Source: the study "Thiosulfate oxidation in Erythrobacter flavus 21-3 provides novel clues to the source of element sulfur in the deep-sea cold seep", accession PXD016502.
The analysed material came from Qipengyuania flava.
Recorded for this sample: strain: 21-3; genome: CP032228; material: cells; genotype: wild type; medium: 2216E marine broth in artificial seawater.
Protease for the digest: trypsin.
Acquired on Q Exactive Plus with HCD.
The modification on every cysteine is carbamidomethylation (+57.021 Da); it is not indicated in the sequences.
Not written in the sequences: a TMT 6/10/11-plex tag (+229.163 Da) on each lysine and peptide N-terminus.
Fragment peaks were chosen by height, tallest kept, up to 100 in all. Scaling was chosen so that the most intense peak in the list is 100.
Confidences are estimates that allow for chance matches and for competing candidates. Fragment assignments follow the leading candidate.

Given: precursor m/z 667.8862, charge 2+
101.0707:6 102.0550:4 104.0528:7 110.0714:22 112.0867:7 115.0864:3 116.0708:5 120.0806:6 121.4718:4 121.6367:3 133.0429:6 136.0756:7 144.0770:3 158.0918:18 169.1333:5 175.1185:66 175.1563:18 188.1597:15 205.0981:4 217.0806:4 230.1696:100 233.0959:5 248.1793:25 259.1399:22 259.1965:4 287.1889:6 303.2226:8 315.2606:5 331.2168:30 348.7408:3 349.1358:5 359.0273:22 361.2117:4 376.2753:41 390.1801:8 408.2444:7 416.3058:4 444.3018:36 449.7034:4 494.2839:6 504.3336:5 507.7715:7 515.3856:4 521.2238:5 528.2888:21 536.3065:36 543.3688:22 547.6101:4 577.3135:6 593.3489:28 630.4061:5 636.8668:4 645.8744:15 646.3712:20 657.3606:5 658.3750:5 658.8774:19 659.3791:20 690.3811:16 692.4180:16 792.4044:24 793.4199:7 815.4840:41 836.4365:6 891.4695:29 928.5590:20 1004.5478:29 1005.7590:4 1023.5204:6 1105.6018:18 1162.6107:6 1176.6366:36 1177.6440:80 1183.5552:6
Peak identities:
230.1696,cleaved tag
175.1185,y1
815.4840,b6
444.3018,b2
331.2168,b1
891.4695,y8
1004.5478,y9
792.4044,y7
543.3688,b3
259.1399,y2-NH3
659.3791,precursor-NH3++
928.5590,b7
658.8774,precursor-H2O++
158.0918,y1-NH3
390.1801,y3-NH3
303.2226,a1
104.0528,immonium M
112.0867,immonium R-NH3
577.3135,y5
101.0707,immonium Q
630.4061,b4
416.3058,a2
515.3856,a3
Peptide matches: {"TLVSQGLMTR": "very high"}
Mods: only the fixed ones
Formula: C54[13C]4H104N15[15N]O17S
Theoretical neutral mass: 1333.7591 Da
Mass error: -0.9 ppm
Intensity explained: 47%
Cleavages seen: 8 of 9
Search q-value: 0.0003
Protein: 3,4-dihydroxy-2-butanone 4-phosphate synthase (ribBA, A0A3T1CIX9)
Residues: 9-18
Protein's organism: Qipengyuania flava
Order not shown by the fragments: M8-T9